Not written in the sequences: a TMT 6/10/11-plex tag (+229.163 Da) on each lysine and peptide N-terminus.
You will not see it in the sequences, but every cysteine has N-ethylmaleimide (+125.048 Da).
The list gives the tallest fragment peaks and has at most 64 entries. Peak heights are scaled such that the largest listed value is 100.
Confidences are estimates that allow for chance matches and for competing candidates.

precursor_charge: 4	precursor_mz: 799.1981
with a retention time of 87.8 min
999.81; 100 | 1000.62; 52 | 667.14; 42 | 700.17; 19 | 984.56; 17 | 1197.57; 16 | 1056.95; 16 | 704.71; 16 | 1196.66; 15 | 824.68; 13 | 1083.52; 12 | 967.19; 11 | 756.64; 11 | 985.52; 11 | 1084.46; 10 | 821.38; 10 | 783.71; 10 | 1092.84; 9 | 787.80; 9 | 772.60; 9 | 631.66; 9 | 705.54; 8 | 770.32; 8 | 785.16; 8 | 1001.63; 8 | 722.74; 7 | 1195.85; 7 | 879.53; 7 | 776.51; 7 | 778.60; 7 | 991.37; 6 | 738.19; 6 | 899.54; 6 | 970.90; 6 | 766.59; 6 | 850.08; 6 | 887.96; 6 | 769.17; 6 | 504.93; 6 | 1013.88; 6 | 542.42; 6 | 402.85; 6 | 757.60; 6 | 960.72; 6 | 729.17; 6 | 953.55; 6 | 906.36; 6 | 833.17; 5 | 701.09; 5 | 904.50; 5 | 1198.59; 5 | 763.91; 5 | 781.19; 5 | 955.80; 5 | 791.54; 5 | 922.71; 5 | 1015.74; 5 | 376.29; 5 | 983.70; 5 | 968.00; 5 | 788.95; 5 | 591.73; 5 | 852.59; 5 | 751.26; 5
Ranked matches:
1. LVCEGQVLPEMEIHLQTDAKK (confidence 0.99)
Modified residues: only the fixed ones
Formula: C133[13C]12H240N31[15N]3O41S2
Calculated monoisotopic mass: 3192.7495 Da
Matched intensity: 43%
Protein match: Heat shock protein 75 kDa, mitochondrial (Trap1, Q9CQN1)
Species: Mus musculus
Precursor neutral mass: 3192.763 Da
Residues the ladder does not order: L1-Q6, P9-M11, L15-K20
Peak identities: [(376.29, "y1"), (631.66, "y7²⁺"), (667.14, "y13³⁺"), (700.17, "y8²⁺"), (704.71, "y14³⁺"), (756.64, "y9²⁺"), (821.38, "y10²⁺"), (967.19, "b14²⁺"), (984.56, "b6"), (985.52, "b6 13C"), (999.81, "y13²⁺"), (1083.52, "b7"), (1084.46, "b7 13C"), (1196.66, "b8")]

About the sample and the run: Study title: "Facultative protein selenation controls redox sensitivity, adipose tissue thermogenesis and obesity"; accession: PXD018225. organism=Mus musculus. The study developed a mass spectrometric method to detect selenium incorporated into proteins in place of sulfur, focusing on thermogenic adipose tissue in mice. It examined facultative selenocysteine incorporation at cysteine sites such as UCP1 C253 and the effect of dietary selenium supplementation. Digested with trypsin. Instrument and fragmentation method: LTQ Orbitrap Velos, CID. Fragment m/z values are accurate only to about 0.5.